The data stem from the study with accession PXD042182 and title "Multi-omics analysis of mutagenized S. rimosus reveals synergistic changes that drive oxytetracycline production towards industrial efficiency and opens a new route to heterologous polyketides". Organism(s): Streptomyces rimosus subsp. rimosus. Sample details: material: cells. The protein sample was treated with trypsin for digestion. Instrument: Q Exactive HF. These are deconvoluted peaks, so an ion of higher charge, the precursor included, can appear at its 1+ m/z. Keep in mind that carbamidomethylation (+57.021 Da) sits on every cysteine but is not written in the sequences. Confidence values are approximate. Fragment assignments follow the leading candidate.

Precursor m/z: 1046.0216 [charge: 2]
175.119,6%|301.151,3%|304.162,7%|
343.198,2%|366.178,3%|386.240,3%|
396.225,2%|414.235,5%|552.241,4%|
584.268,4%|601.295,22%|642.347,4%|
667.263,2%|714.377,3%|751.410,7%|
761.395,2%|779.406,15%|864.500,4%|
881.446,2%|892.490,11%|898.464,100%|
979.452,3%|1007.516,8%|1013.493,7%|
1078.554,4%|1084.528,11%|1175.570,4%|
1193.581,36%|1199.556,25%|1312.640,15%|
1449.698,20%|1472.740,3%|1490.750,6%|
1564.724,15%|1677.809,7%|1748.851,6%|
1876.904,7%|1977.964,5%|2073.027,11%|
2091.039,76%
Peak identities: {"175.119": "y1", "304.162": "y2", "601.295": "y5", "714.377": "y6", "898.464": "y8", "1013.493": "y9", "1084.528": "y10", "1199.556": "y11", "1312.640": "y12", "1449.698": "y13", "1564.724": "y14", "1677.809": "y15", "1748.851": "y16", "1876.904": "y18", "1977.964": "y19", "343.198": "b4", "414.235": "b5", "642.347": "b7", "779.406": "b8", "892.490": "b9", "1007.516": "b10", "1078.554": "b11", "1193.581": "b12", "1490.750": "b15", "584.268": "y5-NH3", "881.446": "y8-NH3", "396.225": "b5-H2O", "761.395": "b8-H2O", "1175.570": "b12-H2O", "1472.740": "b15-H2O", "386.240": "a5", "751.410": "a8", "864.500": "a9", "2091.039": "p", "301.151": "int TGAA", "366.178": "int LDH"}
First choice: LTGAALDHIDADPSLPAEER
Certainty: confident, 99%
Also possible: n/a
PTMs: none; Elemental formula: C89H143N25O33; Monoisotopic mass: 2090.0280 Da; Error: +0.3 ppm; Share of listed intensity explained: 96%; Protein's organism: Streptomyces rimosus; Precursor neutral mass: 2090.029 Da